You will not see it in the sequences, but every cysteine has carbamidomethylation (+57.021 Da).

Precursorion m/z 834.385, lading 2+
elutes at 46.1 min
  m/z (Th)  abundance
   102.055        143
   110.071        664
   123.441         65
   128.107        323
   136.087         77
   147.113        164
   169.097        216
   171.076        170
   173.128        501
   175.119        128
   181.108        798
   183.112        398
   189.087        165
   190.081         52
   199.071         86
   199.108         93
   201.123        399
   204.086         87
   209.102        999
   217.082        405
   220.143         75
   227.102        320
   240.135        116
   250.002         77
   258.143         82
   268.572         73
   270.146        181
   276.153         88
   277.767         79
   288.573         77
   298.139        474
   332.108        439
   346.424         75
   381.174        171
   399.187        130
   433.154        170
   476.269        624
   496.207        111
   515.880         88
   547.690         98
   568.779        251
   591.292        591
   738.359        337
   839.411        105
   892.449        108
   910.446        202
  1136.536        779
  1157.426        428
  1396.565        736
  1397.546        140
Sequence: VTSEDPEATFN[+0.9840]SLEK
How sure: secure
Other possibilities: nothing close
Molecular formula: C71H110N16O30
Theoretical neutral mass: 1666.7574 Da
Share of listed intensity explained: 47%
Backbone bonds with an ion: 9 of 14
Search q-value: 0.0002
Order not shown by the fragments: V1-T2, S3-D5, P6-E7, S12-L13
Fragment ions:
102.055,immonium E
147.113,y1
173.128,a2
183.112,b2-H2O
201.123,b2
258.143,y2-H2O
270.146,b3-H2O
276.153,y2
298.139,internal PEA
332.108,internal SED
399.187,b4-H2O
433.154,internal TSED
476.269,y4
568.779,y10^2
591.292,y5
738.359,y6
839.411,y7
892.449,y8-H2O
910.446,y8
1136.536,y10

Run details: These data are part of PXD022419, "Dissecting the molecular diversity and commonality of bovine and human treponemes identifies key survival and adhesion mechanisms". The sample: material: cell pellet. Protease for the digest: trypsin. MS used: Q Exactive.